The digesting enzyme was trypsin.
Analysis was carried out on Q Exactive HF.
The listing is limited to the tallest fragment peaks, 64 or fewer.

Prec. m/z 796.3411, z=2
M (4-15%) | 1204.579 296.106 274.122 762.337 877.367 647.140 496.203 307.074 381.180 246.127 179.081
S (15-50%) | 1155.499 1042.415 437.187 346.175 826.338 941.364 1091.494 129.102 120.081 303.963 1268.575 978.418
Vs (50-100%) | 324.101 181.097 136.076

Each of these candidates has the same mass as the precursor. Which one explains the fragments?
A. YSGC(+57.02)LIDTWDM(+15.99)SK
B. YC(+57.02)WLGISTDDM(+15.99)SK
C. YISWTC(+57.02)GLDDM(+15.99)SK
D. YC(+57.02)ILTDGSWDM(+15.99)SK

Best fit: D
Matched fragment ions of the b and y series: 2 for A, 4 for B, 4 for C and 9 for D.

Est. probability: 99%
Matched peaks:
381.180  y3
496.203  y4
826.338  y7
941.364  y8
1042.415  y9
1155.499  y10
1268.575  y11
324.101  b2
437.187  b3
129.102  y1-H2O
762.337  y7-CH4SO
877.367  y8-CH4SO
978.418  y9-CH4SO
1091.494  y10-CH4SO
1204.579  y11-CH4SO
296.106  a2
246.127  internal C(+57.02)I-CO
274.122  internal C(+57.02)I
136.076  imm Y